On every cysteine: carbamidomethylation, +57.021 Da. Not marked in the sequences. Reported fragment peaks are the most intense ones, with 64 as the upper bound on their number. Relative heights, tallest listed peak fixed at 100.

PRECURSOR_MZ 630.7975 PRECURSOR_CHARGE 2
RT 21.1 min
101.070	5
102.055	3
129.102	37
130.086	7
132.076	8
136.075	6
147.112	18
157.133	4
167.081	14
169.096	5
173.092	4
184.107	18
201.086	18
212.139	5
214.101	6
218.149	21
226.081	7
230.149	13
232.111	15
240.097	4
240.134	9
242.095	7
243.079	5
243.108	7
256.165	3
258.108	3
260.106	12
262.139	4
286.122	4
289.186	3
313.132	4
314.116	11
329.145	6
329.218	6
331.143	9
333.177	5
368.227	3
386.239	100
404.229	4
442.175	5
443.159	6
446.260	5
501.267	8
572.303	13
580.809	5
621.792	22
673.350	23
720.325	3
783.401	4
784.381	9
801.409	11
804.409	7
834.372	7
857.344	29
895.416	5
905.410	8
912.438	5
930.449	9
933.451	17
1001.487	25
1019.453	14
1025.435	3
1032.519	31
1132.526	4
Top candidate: QMAEQTADPAAK (99%)
Modified residues: none
Chemical formula: C51H85N15O20S
Precursor error: -0.9 ppm
Matched intensity: 69%
Cleavages seen: 11 of 11
Precursor neutral mass: 1259.580 Da
Order not shown by the fragments: none
Annotation:
101.070 → a1
102.055 → Imm-E
129.102 → y1-H2O
130.086 → y1-NH3
147.112 → y1
169.096 → int. PA
173.092 → int. TA
201.086 → int. AE
218.149 → y2
232.111 → a2
240.097 → int. EQ-H2O
240.134 → int. PAA
242.095 → b2-H2O
243.079 → b2-NH3
258.108 → int. EQ
260.106 → b2
289.186 → y3
313.132 → b3-H2O
314.116 → b3-NH3
329.145 → int. AEQ
331.143 → b3
368.227 → y4-H2O
386.239 → y4
442.175 → b4-H2O
443.159 → b4-NH3
501.267 → y5
572.303 → y6
621.792 → prec-H2O(2+)
673.350 → y7
783.401 → y8-H2O
784.381 → y8-NH3
801.409 → y8
857.344 → b8-H2O
912.438 → y9-H2O
930.449 → y9
1001.487 → y10
1025.435 → b10-H2O
1132.526 → y11
Apparently also in the isolation window: TKVETQEIADK [z=2] - b2 230.149, y2 262.139, b3 329.218, y3 333.177, y4 446.260, y7 804.409, y8 933.451, y9 1032.519

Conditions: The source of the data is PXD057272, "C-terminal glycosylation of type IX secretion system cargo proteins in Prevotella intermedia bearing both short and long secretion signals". The sample derives from Prevotella intermedia ATCC 25611 = DSM 20706. Recorded for this sample: strain: ATCC 25611; medium: brain-heart infusion and tryptic soy broth with hemin, vitamin K and cysteine; time: 24 h growth. Digestion enzyme: trypsin. Spectra were acquired on Orbitrap Fusion Lumos.